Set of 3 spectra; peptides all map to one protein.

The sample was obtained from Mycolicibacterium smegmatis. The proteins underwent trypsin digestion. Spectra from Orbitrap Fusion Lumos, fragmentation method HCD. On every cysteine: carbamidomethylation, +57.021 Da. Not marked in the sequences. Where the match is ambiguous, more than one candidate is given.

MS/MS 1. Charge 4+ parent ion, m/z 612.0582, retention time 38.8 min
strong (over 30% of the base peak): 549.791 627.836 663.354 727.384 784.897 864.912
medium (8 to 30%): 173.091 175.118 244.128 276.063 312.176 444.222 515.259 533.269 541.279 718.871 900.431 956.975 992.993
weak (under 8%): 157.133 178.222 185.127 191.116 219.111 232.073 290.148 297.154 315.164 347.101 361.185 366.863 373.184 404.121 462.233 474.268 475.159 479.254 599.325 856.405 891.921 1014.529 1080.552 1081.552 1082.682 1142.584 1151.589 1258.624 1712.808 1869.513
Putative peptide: TAAAFALACDQAGVPLQRYEHR 99%
Fragment ions: y1 +R (175.12) | y2 +H (312.18) | y8 2+ (549.79) | y8 3+ (366.86) | y9 2+ +V (599.33) | y10 2+ +G (627.84) | y11 2+ +A (663.35) | y12 2+ +Q (727.38) | y13 2+ +D (784.90) | y14 2+ +C (864.91) | y15 2+ +A (900.43) | y16 2+ +L (956.98) | b2 +TA (173.09) | b3 +A (244.13) | b4 +A (315.16) | b5 +F (462.23) | b6 +A (533.27) | y8-NH3 (1081.55) | y8-NH3 2+ (541.28) | y12-NH3 2+ (718.87) | y14-NH3 2+ (856.41) | y15-NH3 2+ (891.92) | b4-H2O (297.15) | b5-H2O (444.22) | b6-H2O (515.26) | internal AL-CO (157.13) | internal AL (185.13) | internal AF-CO (191.12) | internal AF (219.11) | internal AC (232.07) | internal CD (276.06) | internal AAF (290.15) | internal ACD (347.10) | internal AAAF (361.19) | internal CDQ (404.12) | internal ACDQ (475.16)

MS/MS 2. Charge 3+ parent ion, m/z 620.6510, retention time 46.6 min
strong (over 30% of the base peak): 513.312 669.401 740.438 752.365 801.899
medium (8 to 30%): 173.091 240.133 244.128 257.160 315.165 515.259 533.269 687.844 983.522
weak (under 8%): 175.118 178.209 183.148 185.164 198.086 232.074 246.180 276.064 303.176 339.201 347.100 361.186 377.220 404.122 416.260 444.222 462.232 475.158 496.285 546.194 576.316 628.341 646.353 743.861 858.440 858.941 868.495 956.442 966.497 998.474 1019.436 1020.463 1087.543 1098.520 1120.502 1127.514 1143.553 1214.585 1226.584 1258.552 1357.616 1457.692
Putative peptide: TAAAFALACDQAGVPLQR 99%
Fragment ions: y1 +R (175.12) | y2 +Q (303.18) | y3 +L (416.26) | y4 +P (513.31) | y4 2+ (257.16) | y6 +GV (669.40) | y7 +A (740.44) | y8 +Q (868.50) | y9 +D (983.52) | y10 +C (1143.55) | y11 +A (1214.59) | b2 +TA (173.09) | b3 +A (244.13) | b4 +A (315.17) | b5 +F (462.23) | b6 +A (533.27) | b7 +L (646.35) | b11 (1120.50) | y4-NH3 (496.29) | y9-NH3 (966.50) | b5-H2O (444.22) | b6-H2O (515.26) | b7-H2O (628.34) | internal AC (232.07) | internal CD (276.06) | internal PLQ (339.20) | internal ACD (347.10) | internal AAAF (361.19) | internal CDQ (404.12) | internal ACDQ (475.16)

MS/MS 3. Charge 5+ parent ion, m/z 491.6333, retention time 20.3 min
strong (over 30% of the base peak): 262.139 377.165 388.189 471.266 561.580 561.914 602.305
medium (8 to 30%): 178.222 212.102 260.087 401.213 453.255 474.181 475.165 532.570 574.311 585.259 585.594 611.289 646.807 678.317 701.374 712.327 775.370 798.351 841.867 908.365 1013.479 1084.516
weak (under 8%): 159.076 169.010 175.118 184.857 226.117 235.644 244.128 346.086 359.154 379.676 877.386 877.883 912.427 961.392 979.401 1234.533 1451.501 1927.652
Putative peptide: RVAGSMVASGDMAHATHPNYPER 99%
Fragment ions: y1 +R (175.12) | y3 +PE (401.21) | y5 +NY (678.32) | y6 +P (775.37) | y6 2+ (388.19) | y7 +H (912.43) | y8 +T (1013.48) | y9 +A (1084.52) | y10 2+ +H (611.29) | y11 2+ +A (646.81) | y12 2+ +M (712.33) | y14 2+ +GD (798.35) | y14 3+ (532.57) | y15 2+ +S (841.87) | y15 3+ (561.58) | y16 2+ +A (877.39) | y16 3+ (585.26) | b5 (471.27) | b6 +M (602.31) | b7 +V (701.37) | y6-NH3 2+ (379.68) | b5-H2O (453.26) | a6 (574.31) | internal AS (159.08) | internal PN (212.10) | internal SGD (260.09) | y15 3+ iso1 (561.91) | y16 3+ iso1 (585.59) | y16 2+ iso1 (877.88)

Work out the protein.
Probable M18 family aminopeptidase 2 (apeB, I7FLC6).

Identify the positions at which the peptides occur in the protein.
RVAGSMVASGDMAHATHPNYPER (292-314), TAAAFALACDQAGVPLQR (343-360), TAAAFALACDQAGVPLQRYEHR (343-364).

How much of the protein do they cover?
Coverage = 45/421 residues = 11%.